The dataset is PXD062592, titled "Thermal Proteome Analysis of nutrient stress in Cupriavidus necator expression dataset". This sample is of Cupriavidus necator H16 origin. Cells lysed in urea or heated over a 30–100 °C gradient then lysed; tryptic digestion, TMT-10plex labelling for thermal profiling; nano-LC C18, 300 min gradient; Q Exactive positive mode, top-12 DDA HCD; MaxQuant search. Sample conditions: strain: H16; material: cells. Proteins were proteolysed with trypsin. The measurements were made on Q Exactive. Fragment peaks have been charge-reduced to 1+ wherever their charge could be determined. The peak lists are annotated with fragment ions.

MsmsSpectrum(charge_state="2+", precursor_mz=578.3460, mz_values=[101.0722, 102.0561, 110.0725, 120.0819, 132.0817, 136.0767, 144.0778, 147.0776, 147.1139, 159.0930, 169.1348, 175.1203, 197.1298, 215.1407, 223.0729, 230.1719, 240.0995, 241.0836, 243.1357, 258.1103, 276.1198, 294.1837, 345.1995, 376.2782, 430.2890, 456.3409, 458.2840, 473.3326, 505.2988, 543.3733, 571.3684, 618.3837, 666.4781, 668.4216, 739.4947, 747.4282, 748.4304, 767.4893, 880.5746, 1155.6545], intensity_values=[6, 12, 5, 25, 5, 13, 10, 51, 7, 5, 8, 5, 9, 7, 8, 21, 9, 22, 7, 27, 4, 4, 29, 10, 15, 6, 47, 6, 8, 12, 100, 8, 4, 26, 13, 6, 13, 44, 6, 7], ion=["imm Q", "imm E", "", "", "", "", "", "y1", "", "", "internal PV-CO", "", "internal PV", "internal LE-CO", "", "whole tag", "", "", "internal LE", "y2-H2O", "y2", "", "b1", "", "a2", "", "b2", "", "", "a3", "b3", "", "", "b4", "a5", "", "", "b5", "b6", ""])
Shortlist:
* (+229.16)-DLLPVLEQ - very strong, 99%
PTMs: a TMT 6/10/11-plex tag on the N-terminus
Elemental formula: C50[13C]4H91N10[15N]O16
Monoisotopic mass: 1154.6750 Da
Backbone bonds with an ion: 7 of 7
Observed mass: 1154.677 Da
Residues the ladder does not order: none